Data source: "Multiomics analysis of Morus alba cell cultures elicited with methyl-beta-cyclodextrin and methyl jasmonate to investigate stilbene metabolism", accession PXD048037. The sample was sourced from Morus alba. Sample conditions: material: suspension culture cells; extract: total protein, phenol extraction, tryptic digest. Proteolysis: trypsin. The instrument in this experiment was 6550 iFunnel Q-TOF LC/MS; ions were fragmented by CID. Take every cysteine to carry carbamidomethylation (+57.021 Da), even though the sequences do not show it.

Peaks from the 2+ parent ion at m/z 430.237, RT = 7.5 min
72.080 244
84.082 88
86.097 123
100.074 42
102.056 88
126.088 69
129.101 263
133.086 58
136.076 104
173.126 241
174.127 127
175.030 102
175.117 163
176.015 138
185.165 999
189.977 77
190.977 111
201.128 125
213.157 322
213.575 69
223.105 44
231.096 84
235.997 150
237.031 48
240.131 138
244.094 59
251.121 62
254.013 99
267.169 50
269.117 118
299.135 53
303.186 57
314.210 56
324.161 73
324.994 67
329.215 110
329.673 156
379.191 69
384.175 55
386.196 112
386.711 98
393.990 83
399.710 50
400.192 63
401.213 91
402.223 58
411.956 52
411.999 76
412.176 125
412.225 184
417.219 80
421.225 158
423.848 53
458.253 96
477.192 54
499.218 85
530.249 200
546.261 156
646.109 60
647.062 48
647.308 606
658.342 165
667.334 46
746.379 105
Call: LVTENQR
How sure: fairly high, 95%
Formula: C35H62N12O13
Calculated monoisotopic mass: 858.4559 Da
Bond coverage: 5 of 6
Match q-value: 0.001
Measured neutral mass: 858.459 Da
Order taken from the database: N5-Q6
Peak labels: imm V = 72.08; imm L/I = 86.10; imm E = 102.06; y1 = 175.12; a2 = 185.17; b2 = 213.16; b3 = 314.21; y5^2 = 324.16; y3-17 = 400.19; y3 = 417.22; prec-18^2 = 421.23; y4 = 546.26; y5 = 647.31; b6-18 = 667.33; y6 = 746.38